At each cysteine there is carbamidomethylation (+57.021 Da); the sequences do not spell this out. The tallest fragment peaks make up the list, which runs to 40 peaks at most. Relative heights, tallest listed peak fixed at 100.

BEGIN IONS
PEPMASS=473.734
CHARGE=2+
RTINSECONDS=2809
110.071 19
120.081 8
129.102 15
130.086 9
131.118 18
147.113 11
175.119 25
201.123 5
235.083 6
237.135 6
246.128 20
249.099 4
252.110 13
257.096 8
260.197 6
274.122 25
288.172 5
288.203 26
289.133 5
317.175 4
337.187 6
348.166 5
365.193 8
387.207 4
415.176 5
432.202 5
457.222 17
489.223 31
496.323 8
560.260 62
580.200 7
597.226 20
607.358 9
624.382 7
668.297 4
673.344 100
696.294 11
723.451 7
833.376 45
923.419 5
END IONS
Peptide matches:
#1 ICLAGPCR (prob. 99%)
Mods: only the fixed ones | Formula: C38H67N13O11S2 | Theoretical neutral mass: 945.4524 Da | Matched intensity: 53% | Backbone bonds with an ion: 6 of 7 | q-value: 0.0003 | Observed mass: 945.453 Da | Order taken from the database: P6-C7
Ions assigned:
175.119 y1
246.128 a2
274.122 b2
387.207 b3
415.176 y3-NH3
432.202 y3
489.223 y4
560.260 y5
673.344 y6
833.376 y7
Likely co-fragmented peptide: NHTEDVVQHVLK/3 at m/z 473.58, with y1 147.113, b2 252.110, y2 260.197, y4 496.323, b5 597.226, y5 624.382, b6 696.294, y6 723.451, b8 923.419

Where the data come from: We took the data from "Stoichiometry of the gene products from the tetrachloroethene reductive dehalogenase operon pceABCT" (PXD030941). Enzymatic digestion was performed using trypsin. The spectra were recorded on Orbitrap Exploris 480.